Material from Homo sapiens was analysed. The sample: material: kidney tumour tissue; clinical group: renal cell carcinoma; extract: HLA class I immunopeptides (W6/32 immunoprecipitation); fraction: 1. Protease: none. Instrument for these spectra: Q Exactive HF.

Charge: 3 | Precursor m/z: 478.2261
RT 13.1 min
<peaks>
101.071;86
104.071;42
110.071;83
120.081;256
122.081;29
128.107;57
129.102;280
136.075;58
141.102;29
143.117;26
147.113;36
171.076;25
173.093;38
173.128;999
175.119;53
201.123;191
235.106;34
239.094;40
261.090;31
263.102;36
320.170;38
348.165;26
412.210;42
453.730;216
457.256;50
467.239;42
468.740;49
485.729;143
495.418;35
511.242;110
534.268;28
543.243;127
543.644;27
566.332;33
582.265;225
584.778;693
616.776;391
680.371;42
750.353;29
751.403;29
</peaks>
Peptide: TVFDM(+15.99)SGQGRYR
Probability: 0.90
Elemental formula: C60H93N19O20S
Explained intensity: 72%
Cleavages seen: 5 of 11
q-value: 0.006
Source protein: ADP-ribosylation factor-like protein 6 (ARL6, Q9H0F7)
Protein positions: 66-77
Taxon: Homo sapiens
Precursor neutral mass: 1431.656 Da
Residues the ladder does not order: T1-V2, S6-Y11
Fragment annotation: 175.119 y1, 412.210 y7++, 485.729 y8++, 543.243 y9++, 616.776 y10++, 201.123 b2, 320.170 y2-H2O, 453.730 y8-CH4SO++, 511.242 y9-CH4SO++, 584.778 y10-CH4SO++, 173.128 a2, 235.106 internal FD-CO, 263.102 internal FD, 101.071 imm(Q), 120.081 imm(F), 136.075 imm(Y)